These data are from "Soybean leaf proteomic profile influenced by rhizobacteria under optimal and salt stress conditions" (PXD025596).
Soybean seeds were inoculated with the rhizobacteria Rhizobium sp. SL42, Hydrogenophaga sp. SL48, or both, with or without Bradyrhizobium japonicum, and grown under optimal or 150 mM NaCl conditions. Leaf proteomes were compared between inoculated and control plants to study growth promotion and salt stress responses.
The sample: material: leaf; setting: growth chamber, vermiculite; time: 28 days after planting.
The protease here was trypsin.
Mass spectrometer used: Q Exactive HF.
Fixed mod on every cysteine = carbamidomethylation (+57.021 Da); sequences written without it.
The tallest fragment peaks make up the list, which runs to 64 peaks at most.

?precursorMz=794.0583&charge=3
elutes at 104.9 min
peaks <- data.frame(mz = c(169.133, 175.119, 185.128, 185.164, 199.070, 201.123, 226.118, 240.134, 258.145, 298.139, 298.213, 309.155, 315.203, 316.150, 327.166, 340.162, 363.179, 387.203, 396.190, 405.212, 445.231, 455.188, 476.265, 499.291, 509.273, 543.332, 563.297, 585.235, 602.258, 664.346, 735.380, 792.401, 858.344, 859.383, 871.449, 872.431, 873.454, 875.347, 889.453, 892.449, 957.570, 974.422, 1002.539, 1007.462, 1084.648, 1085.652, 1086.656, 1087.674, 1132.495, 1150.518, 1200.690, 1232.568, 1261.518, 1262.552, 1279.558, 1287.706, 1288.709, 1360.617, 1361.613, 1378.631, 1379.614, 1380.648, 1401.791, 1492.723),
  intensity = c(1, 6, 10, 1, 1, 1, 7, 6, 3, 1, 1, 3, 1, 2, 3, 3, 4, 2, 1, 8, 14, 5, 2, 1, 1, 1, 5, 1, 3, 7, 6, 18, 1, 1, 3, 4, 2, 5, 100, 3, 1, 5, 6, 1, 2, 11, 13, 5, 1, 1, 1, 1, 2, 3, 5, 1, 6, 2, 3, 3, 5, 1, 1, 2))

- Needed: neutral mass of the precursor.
  M = (m/z − 1.00728) × 3 = 2379.153 Da.

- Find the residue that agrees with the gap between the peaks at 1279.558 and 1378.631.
  The residue mass of valine (V) is 99.068, which matches the gap of 99.073.

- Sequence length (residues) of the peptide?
  Residues: 23.

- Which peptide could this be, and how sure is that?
  #1 EKFPGANDFGSEVIPGATSIGMR, probability 0.99

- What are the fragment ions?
  y1 = 175.119 | internal-SI = 201.123 | internal-PGA = 226.118 | b2-H2O = 240.134 | b2 = 258.145 | internal-SEV-H2O = 298.139 | internal-SEV = 316.150 | internal-PGAT = 327.166 | internal-PGAN = 340.162 | y3 = 363.179 | b3-H2O = 387.203 | b3 = 405.212 | y9++ = 445.231 | internal-PGAND = 455.188 | y4 = 476.265 | y5 = 563.297 | internal-PGANDF = 602.258 | y6 = 664.346 | y7 = 735.380 | y8 = 792.401 | y9-H2O = 871.449 | y9-NH3 = 872.431 | y9 = 889.453 | y10 = 1002.539 | b11-H2O = 1132.495 | b11 = 1150.518 | b12 = 1279.558 | b13-H2O = 1360.617 | b13-H2O isotope = 1361.613 | b13 = 1378.631

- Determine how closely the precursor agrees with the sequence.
  The error is +0.1 ppm relative to the theoretical m/z of 794.0582.

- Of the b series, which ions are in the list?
  b2, b3, b11, b12 and b13.

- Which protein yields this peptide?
  Glucose-1-phosphate adenylyltransferase (LOC100790187, I1JJP2), residues 310 to 332.